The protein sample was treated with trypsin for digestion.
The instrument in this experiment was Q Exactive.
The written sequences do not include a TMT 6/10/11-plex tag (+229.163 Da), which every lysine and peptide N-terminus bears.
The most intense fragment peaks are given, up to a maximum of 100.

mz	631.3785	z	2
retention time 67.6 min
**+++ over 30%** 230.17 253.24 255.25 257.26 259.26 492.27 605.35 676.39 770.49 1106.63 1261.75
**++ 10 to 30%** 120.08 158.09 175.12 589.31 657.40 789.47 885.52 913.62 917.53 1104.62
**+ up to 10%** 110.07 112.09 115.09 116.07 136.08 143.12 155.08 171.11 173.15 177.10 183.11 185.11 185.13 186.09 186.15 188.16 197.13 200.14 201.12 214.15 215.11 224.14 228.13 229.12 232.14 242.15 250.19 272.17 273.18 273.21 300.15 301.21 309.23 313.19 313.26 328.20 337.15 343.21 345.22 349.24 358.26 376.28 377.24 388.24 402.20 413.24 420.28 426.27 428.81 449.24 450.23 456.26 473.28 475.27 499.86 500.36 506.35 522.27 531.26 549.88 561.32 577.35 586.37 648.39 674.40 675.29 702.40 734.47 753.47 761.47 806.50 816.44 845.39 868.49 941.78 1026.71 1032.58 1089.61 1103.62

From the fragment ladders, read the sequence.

Precursor neutral mass is 1260.742 Da (m/z 631.3785, charge state 2+).

y ladder, starting at 19.018 for water plus a proton, read from the C-terminus:
y1 175.12: +156.10 = R
y2 232.14: +57.02 = G
y3 345.22: +113.08 = L/I
y4 473.28: +128.06 = Q
y5 586.37: +113.09 = L/I
y6 657.40: +71.03 = A
y7 770.49: +113.09 = L/I
y8 885.52: +115.03 = D
From the last y ion up to MH+: 376.23 = F with the terminal +229.16

b series, reading in from the N-terminus, initial value a proton (1.007):
b1 377.24: +376.23 = F with the terminal +229.16
b2 492.27: +115.03 = D
b3 605.35: +113.08 = L/I
b4 676.39: +71.04 = A
b5 789.47: +113.08 = L/I
b6 917.53: +128.06 = Q
The gap from the last b ion to the whole peptide (MH+, less water) is 326.21, which corresponds to an unresolved gap

So the match is FDLAIQLGR, and its mass works out to 1260.739 Da. Note that the steps do not separate L from I.

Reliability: confident
Ions assigned:
imm. R-NH3: 112.09
imm. F: 120.08
y1-NH3: 158.09
y1: 175.12
y2-NH3: 215.11
cleaved tag: 230.17
y2: 232.14
int(DLA): 300.15
int(AIQ): 313.19
y3-NH3: 328.20
y3: 345.22
a1: 349.24
b1: 377.24
int(DLAI): 413.24
int(LAIQ): 426.27
y4-NH3: 456.26
y4: 473.28
b2: 492.27
a3: 577.35
y5: 586.37
b3: 605.35
a4: 648.39
y6: 657.40
b4: 676.39
y7-NH3: 753.47
a5: 761.47
y7: 770.49
b5: 789.47
y8-NH3: 868.49
y8: 885.52
b6: 917.53
parent: 1261.75